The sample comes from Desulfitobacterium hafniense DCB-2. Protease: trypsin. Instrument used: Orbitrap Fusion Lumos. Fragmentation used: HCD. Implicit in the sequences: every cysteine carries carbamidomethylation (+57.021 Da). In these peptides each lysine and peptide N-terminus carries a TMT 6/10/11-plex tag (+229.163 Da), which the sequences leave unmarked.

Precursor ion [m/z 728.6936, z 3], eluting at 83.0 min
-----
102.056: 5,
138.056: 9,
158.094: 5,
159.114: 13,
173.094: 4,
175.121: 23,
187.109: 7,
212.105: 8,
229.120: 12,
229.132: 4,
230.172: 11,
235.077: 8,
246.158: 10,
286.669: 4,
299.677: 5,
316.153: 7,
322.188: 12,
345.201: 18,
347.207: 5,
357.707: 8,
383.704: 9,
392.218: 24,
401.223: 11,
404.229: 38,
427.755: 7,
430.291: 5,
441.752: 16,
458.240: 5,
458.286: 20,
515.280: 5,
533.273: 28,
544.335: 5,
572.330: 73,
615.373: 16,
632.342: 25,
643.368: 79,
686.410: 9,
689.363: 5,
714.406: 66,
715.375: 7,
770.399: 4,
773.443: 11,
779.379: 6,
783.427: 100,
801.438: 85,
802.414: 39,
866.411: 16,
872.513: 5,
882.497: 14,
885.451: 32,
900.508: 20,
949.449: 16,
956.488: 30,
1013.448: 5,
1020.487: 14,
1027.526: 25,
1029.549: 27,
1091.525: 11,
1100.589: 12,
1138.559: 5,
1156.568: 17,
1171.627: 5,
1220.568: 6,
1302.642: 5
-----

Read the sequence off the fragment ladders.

Precursor m/z = 728.6936, charge = 3+, neutral mass = 2183.059 Da.

With water plus a proton (19.018) as the starting point, the y ladder from the C-terminus reads:
y1 175.121: +156.103 = R
y2 246.158: +71.037 = A
y3 347.207: +101.049 = T
y4 404.229: +57.022 = G
y5 533.273: +129.044 = E
y6 632.342: +99.069 = V
y7 779.379: +147.037 = M(+15.99)
y8 866.411: +87.032 = S
y9 1013.448: +147.037 = M(+15.99)
From the end of the y ladder to the whole peptide (MH+): 1170.62 = an open gap

b ions: N-terminus first, starting mass one proton (1.007):
b1 345.201: +344.194 = D with the terminal +229.16
b2 458.286: +113.085 = L/I
b3 572.330: +114.044 = N
b4 643.368: +71.038 = A
b5 714.406: +71.038 = A
b6 801.438: +87.032 = S
b7 900.508: +99.070 = V
b8 1029.549: +129.041 = E
b9 1100.589: +71.040 = A
b10 1171.627: +71.038 = A

Peptide: DLNAASVEAAM[+15.9949]SM[+15.9949]VEGTAR | calculated mass: 2183.040 Da. The masses do not tell L from I, so that choice is not read from the ladders.

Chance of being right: 99%
Labelled peaks: 102.056 = E immonium, 158.094 = y1-NH3, 159.114 = int. SV-CO, 173.094 = int. TA, 175.121 = y1, 187.109 = int. SV, 229.120 = int. VE, 229.132 = y2-NH3, 230.172 = cleaved tag, 235.077 = int. M[+15.9949]S, 246.158 = y2, 316.153 = int. SVE, 345.201 = b1, 347.207 = y3, 404.229 = y4, 430.291 = a2, 458.286 = b2, 533.273 = y5, 544.335 = a3, 572.330 = b3, 615.373 = a4, 632.342 = y6, 643.368 = b4, 686.410 = a5, 714.406 = b5, 773.443 = a6, 779.379 = y7, 783.427 = b6-H2O, 801.438 = b6, 802.414 = y8-CH4SO, 866.411 = y8, 872.513 = a7, 882.497 = b7-H2O, 900.508 = b7, 949.449 = y9-CH4SO, 1013.448 = y9, 1020.487 = y10-CH4SO, 1029.549 = b8, 1091.525 = y11-CH4SO, 1100.589 = b9, 1171.627 = b10, 1220.568 = y12-CH4SO